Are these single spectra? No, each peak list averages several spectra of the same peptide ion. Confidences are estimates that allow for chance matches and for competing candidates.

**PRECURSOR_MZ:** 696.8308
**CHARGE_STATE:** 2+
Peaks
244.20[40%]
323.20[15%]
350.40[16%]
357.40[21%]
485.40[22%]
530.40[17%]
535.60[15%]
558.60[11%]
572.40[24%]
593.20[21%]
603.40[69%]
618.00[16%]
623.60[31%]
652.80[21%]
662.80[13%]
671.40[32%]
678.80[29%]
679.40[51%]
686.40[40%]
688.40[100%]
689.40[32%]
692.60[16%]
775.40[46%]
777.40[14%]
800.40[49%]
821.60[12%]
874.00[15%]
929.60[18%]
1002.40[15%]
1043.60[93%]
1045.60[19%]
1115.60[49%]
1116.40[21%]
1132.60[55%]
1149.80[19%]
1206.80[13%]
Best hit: WYNENNSQLPK
Posterior probability: 0.99
Modifications: none
Chemical formula: C62H89N17O20
Theoretical neutral mass: 1391.6470 Da
From protein: NEDD8-activating enzyme E1 regulatory subunit (nae1, Q7SXP2)
Location: 224-234
Assigned peaks: 244.20 y2, 350.40 b2, 357.40 y3, 485.40 y4, 572.40 y5, 593.20 b4, 686.40 y6, 800.40 y7, 821.60 b6, 929.60 y8, 1043.60 y9, 1149.80 b9, 1206.80 y10

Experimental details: Sample source (organism): Danio rerio. Fragmented by CID. Fragment m/z values are accurate only to about 0.5.